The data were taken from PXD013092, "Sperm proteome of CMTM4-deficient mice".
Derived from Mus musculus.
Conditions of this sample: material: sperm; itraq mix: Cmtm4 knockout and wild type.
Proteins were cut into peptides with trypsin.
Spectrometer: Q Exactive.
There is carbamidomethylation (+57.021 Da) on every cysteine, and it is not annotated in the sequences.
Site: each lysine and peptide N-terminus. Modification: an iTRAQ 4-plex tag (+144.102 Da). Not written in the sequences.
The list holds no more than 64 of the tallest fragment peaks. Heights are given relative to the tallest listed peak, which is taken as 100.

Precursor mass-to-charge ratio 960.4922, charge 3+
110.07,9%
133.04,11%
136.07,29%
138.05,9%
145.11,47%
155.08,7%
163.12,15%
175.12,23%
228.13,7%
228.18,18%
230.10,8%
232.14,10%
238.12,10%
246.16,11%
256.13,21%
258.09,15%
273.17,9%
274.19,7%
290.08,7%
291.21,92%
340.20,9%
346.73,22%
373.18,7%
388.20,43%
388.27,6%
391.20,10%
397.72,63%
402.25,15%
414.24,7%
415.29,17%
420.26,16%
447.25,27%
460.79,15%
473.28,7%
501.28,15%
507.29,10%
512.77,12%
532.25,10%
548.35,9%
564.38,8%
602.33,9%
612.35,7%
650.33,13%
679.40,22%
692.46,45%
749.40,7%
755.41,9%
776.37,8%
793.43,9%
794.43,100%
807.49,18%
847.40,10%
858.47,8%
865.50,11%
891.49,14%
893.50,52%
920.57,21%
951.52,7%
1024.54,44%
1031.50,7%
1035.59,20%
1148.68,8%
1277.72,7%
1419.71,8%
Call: FKDDVMPGTYCEIDLDKEK
Probability correct: 99%
Mass error: -1.1 ppm; Matched intensity: 67%; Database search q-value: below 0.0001; From protein: Transmembrane 9 superfamily member 3 (Tm9sf3, Q9ET30); Location: 96-114; Species: Mus musculus; Measured neutral mass: 2878.455 Da
Fragment ions: 133.04 [Imm-C(cam)]; 136.07 [Imm-Y]; 145.11 [whole tag]; 155.08 [internal PG]; 238.12 [internal PGT-H2O]; 256.13 [internal PGT]; 274.19 [y1-NH3]; 290.08 [internal CE]; 291.21 [y1]; 340.20 [b3++]; 346.73 [y3++]; 397.72 [b4++]; 402.25 [y2-H2O]; 420.26 [y2]; 447.25 [b5++]; 460.79 [y5++]; 512.77 [b6++]; 564.38 [b2]; 602.33 [internal KDDV]; 679.40 [b3]; 692.46 [y3]; 794.43 [b4]; 807.49 [y4]; 865.50 [a5]; 893.50 [b5]; 920.57 [y5]; 1024.54 [b6]; 1035.59 [y6]; 1148.68 [y7]; 1277.72 [y8]